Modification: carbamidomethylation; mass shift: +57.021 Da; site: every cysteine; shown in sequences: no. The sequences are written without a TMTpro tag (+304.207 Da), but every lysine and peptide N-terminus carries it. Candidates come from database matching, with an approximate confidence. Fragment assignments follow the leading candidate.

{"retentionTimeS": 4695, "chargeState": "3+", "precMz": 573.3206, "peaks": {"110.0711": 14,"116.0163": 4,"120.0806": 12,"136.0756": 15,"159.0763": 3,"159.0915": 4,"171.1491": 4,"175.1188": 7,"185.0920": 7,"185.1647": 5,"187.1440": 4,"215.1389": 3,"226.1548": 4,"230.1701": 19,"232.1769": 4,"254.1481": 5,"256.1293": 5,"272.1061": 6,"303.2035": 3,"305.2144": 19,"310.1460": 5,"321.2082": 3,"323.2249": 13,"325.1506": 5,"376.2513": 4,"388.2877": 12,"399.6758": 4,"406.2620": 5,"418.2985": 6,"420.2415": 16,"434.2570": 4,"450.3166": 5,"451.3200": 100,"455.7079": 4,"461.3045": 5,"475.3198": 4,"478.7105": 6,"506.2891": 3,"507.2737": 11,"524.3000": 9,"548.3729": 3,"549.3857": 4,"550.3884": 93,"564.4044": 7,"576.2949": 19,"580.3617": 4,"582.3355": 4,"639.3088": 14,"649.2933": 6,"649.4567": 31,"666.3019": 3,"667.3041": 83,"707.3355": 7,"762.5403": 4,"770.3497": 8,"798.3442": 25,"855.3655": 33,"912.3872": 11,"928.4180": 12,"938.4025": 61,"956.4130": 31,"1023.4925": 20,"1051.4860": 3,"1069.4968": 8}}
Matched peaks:
451.32  y1 +K
550.39  y2 +V
649.46  y3 +V
762.54  y4 +L
420.24  b1 +D
507.27  b2 +S
667.30  b3 +C
798.34  b4 +M
855.37  b5 +G
956.41  b6 +T
1069.50  b7 +L
649.29  b3-H2O
938.40  b6-H2O
1051.49  b7-H2O
639.31  a3
770.35  a4
928.42  a6
159.08  int(GT)
187.14  int(TL-CO)
215.14  int(TL)
305.21  intact tag
ID: DSCMGTLVVK 0.99
Modified residues: only the fixed ones | Chemical formula: C61[13C]14H130N14[15N]4O22S2 | Theoretical neutral mass: 1716.9400 Da | Precursor error: +0.0 ppm | Explained intensity: 66% | Backbone bonds with an ion: 9 of 9 | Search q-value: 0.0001 | Protein match: Complement C3 (C3, Q2UVX4) | Precursor neutral mass: 1716.940 Da

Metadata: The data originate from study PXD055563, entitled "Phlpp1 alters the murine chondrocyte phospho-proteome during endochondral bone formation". The sample was sourced from Mus musculus. Conditions of this sample: material: chondrocytes; extract: total protein (unenriched); fraction: 08. Enzymatic digestion was performed using trypsin. Instrument: Orbitrap Fusion Lumos.